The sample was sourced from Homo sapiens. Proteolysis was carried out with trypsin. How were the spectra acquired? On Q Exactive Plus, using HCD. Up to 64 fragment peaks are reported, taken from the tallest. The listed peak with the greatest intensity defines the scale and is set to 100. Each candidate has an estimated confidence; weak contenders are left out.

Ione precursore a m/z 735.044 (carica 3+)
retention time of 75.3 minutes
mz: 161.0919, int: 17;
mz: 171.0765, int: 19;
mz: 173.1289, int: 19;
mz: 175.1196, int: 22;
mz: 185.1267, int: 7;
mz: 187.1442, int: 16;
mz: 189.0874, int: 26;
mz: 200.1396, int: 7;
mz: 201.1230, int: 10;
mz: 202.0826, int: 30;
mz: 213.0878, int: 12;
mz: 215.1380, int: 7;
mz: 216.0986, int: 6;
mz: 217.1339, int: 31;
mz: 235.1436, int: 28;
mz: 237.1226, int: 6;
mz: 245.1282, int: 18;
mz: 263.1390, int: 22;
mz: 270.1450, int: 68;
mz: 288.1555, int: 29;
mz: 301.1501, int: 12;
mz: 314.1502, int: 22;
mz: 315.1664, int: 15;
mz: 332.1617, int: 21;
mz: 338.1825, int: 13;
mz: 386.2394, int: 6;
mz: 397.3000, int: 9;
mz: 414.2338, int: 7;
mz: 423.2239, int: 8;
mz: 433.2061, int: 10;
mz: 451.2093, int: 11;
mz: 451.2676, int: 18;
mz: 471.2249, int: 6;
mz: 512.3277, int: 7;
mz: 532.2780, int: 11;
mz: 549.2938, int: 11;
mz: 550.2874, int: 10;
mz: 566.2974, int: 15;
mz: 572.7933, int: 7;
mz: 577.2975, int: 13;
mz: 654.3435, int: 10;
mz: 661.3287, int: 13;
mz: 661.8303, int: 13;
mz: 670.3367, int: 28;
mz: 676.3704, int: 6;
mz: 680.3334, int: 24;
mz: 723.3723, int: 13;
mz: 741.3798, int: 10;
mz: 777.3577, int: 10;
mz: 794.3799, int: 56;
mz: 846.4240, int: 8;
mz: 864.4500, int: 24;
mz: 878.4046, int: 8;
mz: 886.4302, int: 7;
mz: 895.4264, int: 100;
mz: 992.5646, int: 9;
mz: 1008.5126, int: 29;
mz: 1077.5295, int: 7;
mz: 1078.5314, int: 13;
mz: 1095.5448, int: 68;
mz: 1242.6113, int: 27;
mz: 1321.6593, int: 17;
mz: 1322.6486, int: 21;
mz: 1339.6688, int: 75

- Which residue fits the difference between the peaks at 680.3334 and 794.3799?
  The residue matching the gap of 114.0465 is asparagine (N), residue mass 114.0429.

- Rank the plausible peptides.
  1. STVYVSNLPFSLTNNDLYR, secure

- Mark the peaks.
  a2 161.09, b2-H2O 171.08, internal TV-CO 173.13, y1 175.12, internal LT-CO 187.14, b2 189.09, internal TV 201.12, internal SN 202.08, internal LT 215.14, internal TN 216.10, internal PF-CO 217.13, internal VY-CO 235.14, internal PF 245.13, internal VY 263.14, b3-H2O 270.15, b3 288.16, internal VSN 301.15, internal SNL 315.17, y5-NH3++ 332.16, y2 338.18, internal VSNL 414.23, b4-H2O 433.21, y3 451.27, b5-H2O 532.28, b5 550.29, y4 566.30, y11-H2O++ 661.33, y11-H2O++ 13C 661.83, y11++ 670.34, y5 680.33, y6-NH3 777.36, y6 794.38, b8 864.45, y7-NH3 878.40, y7 895.43, y8 1008.51, y9-H2O 1077.53, y9 1095.54, y10 1242.61, y11-H2O 1321.66, y11-NH3 1322.65, y11 1339.67

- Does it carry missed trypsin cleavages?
  No missed sites.

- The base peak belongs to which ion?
  m/z 895.4264: y7, the last 7 residues (TNNDLYR), charge 1+.

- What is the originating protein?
  Zinc finger CCHC-type and RNA-binding motif-containing protein 1 (ZCRB1, Q8TBF4), residues 10 to 28.